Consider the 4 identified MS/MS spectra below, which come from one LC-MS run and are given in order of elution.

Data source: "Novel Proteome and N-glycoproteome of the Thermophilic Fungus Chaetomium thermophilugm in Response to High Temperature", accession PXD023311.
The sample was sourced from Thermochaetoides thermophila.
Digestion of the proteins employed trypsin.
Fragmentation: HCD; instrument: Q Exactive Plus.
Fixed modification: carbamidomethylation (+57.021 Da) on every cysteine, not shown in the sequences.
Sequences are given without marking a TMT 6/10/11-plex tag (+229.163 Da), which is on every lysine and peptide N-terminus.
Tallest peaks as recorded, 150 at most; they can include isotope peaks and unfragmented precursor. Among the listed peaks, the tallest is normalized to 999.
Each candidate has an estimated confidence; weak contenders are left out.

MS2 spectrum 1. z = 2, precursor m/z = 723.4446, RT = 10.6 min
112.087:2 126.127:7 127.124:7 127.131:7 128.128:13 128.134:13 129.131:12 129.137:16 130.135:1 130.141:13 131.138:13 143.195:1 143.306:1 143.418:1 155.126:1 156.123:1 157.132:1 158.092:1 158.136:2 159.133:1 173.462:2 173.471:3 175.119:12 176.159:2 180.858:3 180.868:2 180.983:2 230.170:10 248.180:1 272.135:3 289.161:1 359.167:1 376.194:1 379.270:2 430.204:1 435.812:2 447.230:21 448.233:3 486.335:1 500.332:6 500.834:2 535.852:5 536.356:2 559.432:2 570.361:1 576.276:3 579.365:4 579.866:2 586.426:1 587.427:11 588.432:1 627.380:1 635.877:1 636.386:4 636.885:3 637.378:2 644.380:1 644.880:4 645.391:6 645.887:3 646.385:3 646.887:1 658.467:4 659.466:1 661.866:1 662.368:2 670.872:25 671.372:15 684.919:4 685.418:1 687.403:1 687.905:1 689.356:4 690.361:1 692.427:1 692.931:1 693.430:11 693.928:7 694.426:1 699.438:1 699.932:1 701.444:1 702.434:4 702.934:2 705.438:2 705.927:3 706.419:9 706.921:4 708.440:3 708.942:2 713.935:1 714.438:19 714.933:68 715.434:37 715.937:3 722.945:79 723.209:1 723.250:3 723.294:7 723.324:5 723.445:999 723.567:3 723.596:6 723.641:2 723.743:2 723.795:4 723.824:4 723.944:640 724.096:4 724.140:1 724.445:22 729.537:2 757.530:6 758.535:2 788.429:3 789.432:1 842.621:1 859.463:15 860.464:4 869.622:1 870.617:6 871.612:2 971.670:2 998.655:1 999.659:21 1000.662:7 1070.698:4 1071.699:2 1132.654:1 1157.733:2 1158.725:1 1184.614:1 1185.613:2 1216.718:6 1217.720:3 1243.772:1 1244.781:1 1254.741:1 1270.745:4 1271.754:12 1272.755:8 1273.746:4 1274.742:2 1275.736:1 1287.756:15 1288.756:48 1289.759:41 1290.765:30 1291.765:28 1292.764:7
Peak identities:
| m/z | ion |
|---|---|
| 175.119 | y1 |
| 289.161 | y2 |
| 376.194 | y3 |
| 447.230 | y4 |
| 576.276 | y5 |
| 689.356 | y6 |
| 788.429 | y7 |
| 859.463 | y8 |
| 587.427 | b1 |
| 658.467 | b2 |
| 757.530 | b3 |
| 870.617 | b4 |
| 435.812 | b4^2 |
| 999.659 | b5 |
| 500.332 | b5^2 |
| 1070.698 | b6 |
| 535.852 | b6^2 |
| 1157.733 | b7 |
| 579.365 | b7^2 |
| 636.386 | b8^2 |
| 158.092 | y1-NH3 |
| 272.135 | y2-NH3 |
| 359.167 | y3-NH3 |
| 430.204 | y4-NH3 |
| 570.361 | b7-H2O^2 |
| 1254.741 | b8-NH3 |
| 627.380 | b8-H2O^2 |
| 559.432 | a1 |
| 729.537 | a3 |
| 842.621 | a4 |
| 971.670 | a5 |
| 714.438 | parent-H2O^2 |
| 714.933 | parent-NH3^2 |
| 723.445 | parent^2 |
| 112.087 | imm(R-NH3) |
| 230.170 | intact tag |
| 126.127 | tag reporter |
| 127.124 | tag reporter |
| 127.131 | tag reporter |
| 128.128 | tag reporter |
| 128.134 | tag reporter |
| 129.131 | tag reporter |
| 129.137 | tag reporter |
| 130.135 | tag reporter |
| 130.141 | tag reporter |
| 131.138 | tag reporter |
| 448.233 | y4 13C |
| 500.834 | b5^2 13C |
| 536.356 | b6^2 13C |
| 579.866 | b7^2 13C |
| 588.432 | b1 13C |
| 636.885 | b8^2 13C |
| 659.466 | b2 13C |
| 690.361 | y6 13C |
| 715.434 | parent-NH3^2 13C |
| 715.937 | parent-NH3^2 13C2 |
| 758.535 | b3 13C |
| 789.432 | y7 13C |
| 860.464 | y8 13C |
| 1000.662 | b5 13C |
| 1071.699 | b6 13C |
Leading candidate: KAVIEASNR
Estimated probability: 0.99
Chemical formula: C57[13C]8H114N16[15N]2O18
Monoisotopic mass: 1444.8768 Da
Cleavages seen: 8 of 8
Neutral mass: 1444.875 Da

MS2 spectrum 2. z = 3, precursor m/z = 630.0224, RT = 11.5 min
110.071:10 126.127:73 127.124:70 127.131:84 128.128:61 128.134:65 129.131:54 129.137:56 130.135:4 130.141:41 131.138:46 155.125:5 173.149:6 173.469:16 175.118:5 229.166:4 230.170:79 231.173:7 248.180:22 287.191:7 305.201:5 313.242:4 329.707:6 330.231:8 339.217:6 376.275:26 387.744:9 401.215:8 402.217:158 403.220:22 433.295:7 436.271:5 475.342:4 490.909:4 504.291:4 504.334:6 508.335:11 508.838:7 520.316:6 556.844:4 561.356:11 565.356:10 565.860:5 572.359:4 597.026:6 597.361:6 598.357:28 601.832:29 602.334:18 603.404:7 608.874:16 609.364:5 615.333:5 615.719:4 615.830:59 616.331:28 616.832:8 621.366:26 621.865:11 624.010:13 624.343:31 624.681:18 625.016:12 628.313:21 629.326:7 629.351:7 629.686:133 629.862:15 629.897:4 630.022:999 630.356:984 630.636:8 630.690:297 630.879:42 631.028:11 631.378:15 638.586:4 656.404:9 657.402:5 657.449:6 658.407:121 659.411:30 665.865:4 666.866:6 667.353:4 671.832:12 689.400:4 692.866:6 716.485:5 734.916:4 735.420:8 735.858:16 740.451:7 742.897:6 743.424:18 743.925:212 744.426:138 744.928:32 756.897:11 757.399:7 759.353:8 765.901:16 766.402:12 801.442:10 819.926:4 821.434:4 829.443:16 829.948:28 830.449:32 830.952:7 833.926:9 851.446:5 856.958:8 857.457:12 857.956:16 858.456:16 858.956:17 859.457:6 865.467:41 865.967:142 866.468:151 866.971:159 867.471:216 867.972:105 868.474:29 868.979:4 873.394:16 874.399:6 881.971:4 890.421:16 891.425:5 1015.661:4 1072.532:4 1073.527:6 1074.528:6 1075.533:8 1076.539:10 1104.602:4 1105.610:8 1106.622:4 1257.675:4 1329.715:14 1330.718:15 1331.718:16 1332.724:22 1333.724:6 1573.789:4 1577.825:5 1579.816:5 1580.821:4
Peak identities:
| m/z | ion |
|---|---|
| 376.275 | y1 |
| 504.334 | y2 |
| 561.356 | y3 |
| 658.407 | y4 |
| 329.707 | y4^2 |
| 1015.661 | y5 |
| 508.335 | y5^2 |
| 565.356 | y6^2 |
| 743.925 | y9^2 |
| 801.442 | y10^2 |
| 287.191 | b1 |
| 402.217 | b2 |
| 628.313 | b4 |
| 759.353 | b5 |
| 873.394 | b6 |
| 615.830 | b7^2 |
| 692.866 | b9^2 |
| 756.897 | b10^2 |
| 556.844 | y6-NH3^2 |
| 734.916 | y9-H2O^2 |
| 624.343 | parent-NH3^3 |
| 630.022 | parent^3 |
| 829.443 | int(PEMNK) |
| 230.170 | intact tag |
| 126.127 | tag reporter |
| 127.124 | tag reporter |
| 127.131 | tag reporter |
| 128.128 | tag reporter |
| 128.134 | tag reporter |
| 129.131 | tag reporter |
| 129.137 | tag reporter |
| 130.135 | tag reporter |
| 130.141 | tag reporter |
| 131.138 | tag reporter |
| 231.173 | intact tag 13C |
| 403.220 | b2 13C |
| 508.838 | y5^2 13C |
| 565.860 | y6^2 13C |
| 616.331 | b7^2 13C |
| 616.832 | b7^2 13C2 |
| 624.681 | parent-NH3^3 13C |
| 625.016 | parent-NH3^3 13C2 |
| 630.356 | parent^3 13C |
| 630.690 | parent^3 13C2 |
| 631.028 | parent^3 13C3 |
| 659.411 | y4 13C |
| 744.426 | y9^2 13C |
| 744.928 | y9^2 13C2 |
| 757.399 | b10^2 13C |
| 874.399 | b6 13C |
Leading candidate: GDPEMNKPGQK
Estimated probability: 0.99
Chemical formula: C73[13C]12H141N18[15N]3O24S
Monoisotopic mass: 1887.0493 Da
Cleavages seen: 9 of 10
Neutral mass: 1887.045 Da

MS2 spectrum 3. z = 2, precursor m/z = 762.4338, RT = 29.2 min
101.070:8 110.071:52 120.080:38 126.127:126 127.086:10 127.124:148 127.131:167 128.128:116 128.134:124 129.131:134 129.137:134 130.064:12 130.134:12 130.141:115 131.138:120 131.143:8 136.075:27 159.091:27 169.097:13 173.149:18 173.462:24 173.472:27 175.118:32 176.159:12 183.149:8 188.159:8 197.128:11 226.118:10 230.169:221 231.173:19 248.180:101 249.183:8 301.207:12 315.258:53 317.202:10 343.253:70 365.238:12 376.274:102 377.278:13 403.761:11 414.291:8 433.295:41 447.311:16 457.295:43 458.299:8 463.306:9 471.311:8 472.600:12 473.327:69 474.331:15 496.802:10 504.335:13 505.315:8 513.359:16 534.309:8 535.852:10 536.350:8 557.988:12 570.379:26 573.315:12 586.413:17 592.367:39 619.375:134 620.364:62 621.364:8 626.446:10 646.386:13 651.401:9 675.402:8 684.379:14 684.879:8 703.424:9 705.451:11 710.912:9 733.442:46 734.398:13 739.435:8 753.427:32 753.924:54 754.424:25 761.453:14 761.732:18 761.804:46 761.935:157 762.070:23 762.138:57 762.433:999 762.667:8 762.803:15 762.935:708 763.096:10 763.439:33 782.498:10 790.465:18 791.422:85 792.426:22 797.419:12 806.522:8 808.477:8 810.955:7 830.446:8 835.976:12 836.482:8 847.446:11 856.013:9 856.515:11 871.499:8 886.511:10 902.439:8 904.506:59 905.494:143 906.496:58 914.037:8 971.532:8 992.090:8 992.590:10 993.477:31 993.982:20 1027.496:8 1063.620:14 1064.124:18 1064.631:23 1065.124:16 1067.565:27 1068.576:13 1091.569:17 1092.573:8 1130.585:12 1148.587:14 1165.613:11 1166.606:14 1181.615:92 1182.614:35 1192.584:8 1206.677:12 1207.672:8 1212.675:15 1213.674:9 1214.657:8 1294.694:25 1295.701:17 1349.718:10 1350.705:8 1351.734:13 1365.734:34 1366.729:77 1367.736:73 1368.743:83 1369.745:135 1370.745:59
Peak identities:
| m/z | ion |
|---|---|
| 376.274 | y1 |
| 433.295 | y2 |
| 619.375 | y3 |
| 734.398 | y4 |
| 791.422 | y5 |
| 904.506 | y6 |
| 1067.565 | y7 |
| 1181.615 | y8 |
| 343.253 | b1 |
| 457.295 | b2 |
| 620.364 | b3 |
| 733.442 | b4 |
| 790.465 | b5 |
| 905.494 | b6 |
| 1091.569 | b7 |
| 1148.587 | b8 |
| 1130.585 | b8-H2O |
| 315.258 | a1 |
| 592.367 | a3 |
| 705.451 | a4 |
| 753.427 | parent-H2O^2 |
| 753.924 | parent-NH3^2 |
| 762.433 | parent^2 |
| 136.075 | imm(Y) |
| 159.091 | imm(W) |
| 230.169 | intact tag |
| 126.127 | tag reporter |
| 127.124 | tag reporter |
| 127.131 | tag reporter |
| 128.128 | tag reporter |
| 128.134 | tag reporter |
| 129.131 | tag reporter |
| 129.137 | tag reporter |
| 130.134 | tag reporter |
| 130.141 | tag reporter |
| 131.138 | tag reporter |
| 131.143 | tag reporter |
| 231.173 | intact tag 13C |
| 377.278 | y1 13C |
| 458.299 | b2 13C |
| 621.364 | b3 13C |
| 754.424 | parent-NH3^2 13C |
| 762.935 | parent^2 13C |
| 763.439 | parent^2 13C2 |
| 792.426 | y5 13C |
| 906.496 | b6 13C |
| 1068.576 | y7 13C |
| 1092.573 | b7 13C |
| 1182.614 | y8 13C |
Leading candidate: INYLGDWGK
Estimated probability: 0.99
Chemical formula: C66[13C]8H112N14[15N]2O18
Monoisotopic mass: 1522.8550 Da
Cleavages seen: 8 of 8
Neutral mass: 1522.853 Da

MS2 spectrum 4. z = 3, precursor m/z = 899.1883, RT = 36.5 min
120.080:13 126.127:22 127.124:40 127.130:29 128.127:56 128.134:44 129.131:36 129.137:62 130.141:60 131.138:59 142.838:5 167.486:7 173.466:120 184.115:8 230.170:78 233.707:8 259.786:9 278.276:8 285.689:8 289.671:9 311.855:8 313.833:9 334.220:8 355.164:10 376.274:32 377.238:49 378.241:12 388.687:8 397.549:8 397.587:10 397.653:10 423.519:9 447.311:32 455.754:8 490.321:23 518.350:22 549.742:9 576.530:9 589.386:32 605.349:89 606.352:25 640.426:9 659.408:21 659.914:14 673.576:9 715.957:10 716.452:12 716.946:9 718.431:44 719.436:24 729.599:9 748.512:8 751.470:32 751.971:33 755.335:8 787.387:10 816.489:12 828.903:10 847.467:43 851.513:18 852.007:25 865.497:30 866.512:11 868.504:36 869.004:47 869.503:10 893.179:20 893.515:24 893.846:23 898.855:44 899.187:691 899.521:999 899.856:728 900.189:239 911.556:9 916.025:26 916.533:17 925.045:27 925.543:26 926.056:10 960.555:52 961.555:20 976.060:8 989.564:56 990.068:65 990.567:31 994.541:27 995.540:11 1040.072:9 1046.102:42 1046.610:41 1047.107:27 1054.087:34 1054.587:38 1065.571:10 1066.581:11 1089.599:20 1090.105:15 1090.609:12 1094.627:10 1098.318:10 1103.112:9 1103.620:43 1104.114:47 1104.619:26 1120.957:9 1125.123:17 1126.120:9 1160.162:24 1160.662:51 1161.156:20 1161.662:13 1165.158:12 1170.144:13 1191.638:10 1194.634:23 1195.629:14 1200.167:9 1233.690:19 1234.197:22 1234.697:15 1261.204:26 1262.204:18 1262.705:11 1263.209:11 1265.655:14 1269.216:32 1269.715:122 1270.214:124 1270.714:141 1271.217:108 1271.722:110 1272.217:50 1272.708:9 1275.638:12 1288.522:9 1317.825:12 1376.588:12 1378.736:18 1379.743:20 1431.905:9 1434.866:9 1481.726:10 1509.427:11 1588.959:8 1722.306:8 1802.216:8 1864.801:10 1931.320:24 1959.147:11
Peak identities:
| m/z | ion |
|---|---|
| 376.274 | y1 |
| 447.311 | y2 |
| 518.350 | y3 |
| 589.386 | y4 |
| 847.467 | y6 |
| 960.555 | y7 |
| 1317.825 | y8 |
| 659.408 | y8^2 |
| 715.957 | y9^2 |
| 751.470 | y10^2 |
| 851.513 | y12^2 |
| 916.025 | y13^2 |
| 1046.102 | y15^2 |
| 1103.620 | y16^2 |
| 1160.162 | y17^2 |
| 377.238 | b1 |
| 490.321 | b2 |
| 605.349 | b3 |
| 718.431 | b4 |
| 865.497 | b5 |
| 994.541 | b6 |
| 1065.571 | b7 |
| 1194.634 | b8 |
| 1265.655 | b9 |
| 1378.736 | b10 |
| 868.504 | b11^2 |
| 925.045 | b12^2 |
| 989.564 | b13^2 |
| 1054.087 | b14^2 |
| 1089.599 | b15^2 |
| 1125.123 | b16^2 |
| 893.179 | parent-H2O^3 |
| 899.187 | parent^3 |
| 120.080 | imm(F) |
| 230.170 | intact tag |
| 126.127 | tag reporter |
| 127.124 | tag reporter |
| 127.130 | tag reporter |
| 128.127 | tag reporter |
| 128.134 | tag reporter |
| 129.131 | tag reporter |
| 129.137 | tag reporter |
| 130.141 | tag reporter |
| 131.138 | tag reporter |
| 378.241 | b1 13C |
| 606.352 | b3 13C |
| 659.914 | y8^2 13C |
| 719.436 | b4 13C |
| 751.971 | y10^2 13C |
| 869.004 | b11^2 13C |
| 869.503 | b11^2 13C2 |
| 893.515 | parent-H2O^3 13C |
| 893.846 | parent-H2O^3 13C2 |
| 899.521 | parent^3 13C |
| 899.856 | parent^3 13C2 |
| 900.189 | parent^3 13C3 |
| 916.533 | y13^2 13C |
| 925.543 | b12^2 13C |
| 961.555 | y7 13C |
| 990.068 | b13^2 13C |
| 990.567 | b13^2 13C2 |
| 995.540 | b6 13C |
| 1046.610 | y15^2 13C |
| 1047.107 | y15^2 13C2 |
| 1054.587 | b14^2 13C |
| 1066.581 | b7 13C |
| 1090.105 | b15^2 13C |
| 1090.609 | b15^2 13C2 |
| 1104.114 | y16^2 13C |
| 1104.619 | y16^2 13C2 |
| 1160.662 | y17^2 13C |
| 1161.156 | y17^2 13C2 |
| 1161.662 | y17^2 13C3 |
| 1195.629 | b8 13C |
| 1379.743 | b10 13C |
Leading candidate: FIDIFEAEAIKIEEAAAK
Estimated probability: 0.99
Chemical formula: C117[13C]12H206N23[15N]3O35
Monoisotopic mass: 2694.5453 Da
Cleavages seen: 17 of 17
Neutral mass: 2694.543 Da